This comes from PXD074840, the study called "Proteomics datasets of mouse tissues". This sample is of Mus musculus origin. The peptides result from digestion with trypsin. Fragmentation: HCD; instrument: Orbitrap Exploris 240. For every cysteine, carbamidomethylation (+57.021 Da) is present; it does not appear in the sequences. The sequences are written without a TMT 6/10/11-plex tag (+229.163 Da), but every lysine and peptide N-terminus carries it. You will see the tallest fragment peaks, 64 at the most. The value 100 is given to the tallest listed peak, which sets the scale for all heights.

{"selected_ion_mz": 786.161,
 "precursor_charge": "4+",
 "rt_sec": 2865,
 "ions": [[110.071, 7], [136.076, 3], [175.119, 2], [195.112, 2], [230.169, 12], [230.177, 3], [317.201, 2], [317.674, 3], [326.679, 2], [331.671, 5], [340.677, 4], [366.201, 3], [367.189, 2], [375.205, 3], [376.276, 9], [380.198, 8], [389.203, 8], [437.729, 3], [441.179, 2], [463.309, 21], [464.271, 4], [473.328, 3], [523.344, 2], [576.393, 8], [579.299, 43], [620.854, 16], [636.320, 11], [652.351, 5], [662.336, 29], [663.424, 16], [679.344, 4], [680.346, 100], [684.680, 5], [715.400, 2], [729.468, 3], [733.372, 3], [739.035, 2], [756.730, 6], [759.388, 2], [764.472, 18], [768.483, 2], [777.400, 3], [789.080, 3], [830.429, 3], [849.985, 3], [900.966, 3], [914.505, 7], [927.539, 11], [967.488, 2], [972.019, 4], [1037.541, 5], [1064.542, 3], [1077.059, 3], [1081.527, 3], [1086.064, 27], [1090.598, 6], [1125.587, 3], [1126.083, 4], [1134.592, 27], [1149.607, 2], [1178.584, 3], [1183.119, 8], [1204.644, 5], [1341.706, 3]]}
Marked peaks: 680.346 b4 | 579.299 b3 | 662.336 b4-H2O | 1134.592 y15++ | 1086.064 y14++ | 463.309 y2 | 764.472 y5 | 663.424 y4 | 230.169 whole tag | 927.539 y6 | 376.276 y1 | 1183.119 y16++ | 576.393 y3 | 389.203 internal TSIS | 914.505 y11++ | 110.071 H immonium | 1090.598 y7 | 756.730 y15+++ | 1204.644 y8 | 652.351 a4 | 1037.541 y13++ | 684.680 b14+++ | 1126.083 y15-NH3++ | 972.019 y12++ | 464.271 b2 | 136.076 Y immonium | 1341.706 y9 | 900.966 b12++ | 733.372 internal MDEK | 789.080 y16+++ | 849.985 y10++ | 1077.059 y14-H2O++ | 1125.587 y15-H2O++ | 777.400 b5 | 830.429 internal PMDEK | 441.179 internal NYY | 739.035 b15+++ | 317.201 b1 | 967.488 internal PMDEKH | 195.112 internal PP | 759.388 b5-H2O
Plausible peptides:
#1 SFDTPPPPMDEKHNYYTSISK, probability 99%
Formula: C134[13C]12H220N29[15N]3O42S | Monoisotopic mass: 3140.6097 Da | Explained intensity: 82% | Protein match: Phosphoglycerate mutase 2 (Pgam2, O70250) | Residues: 118-138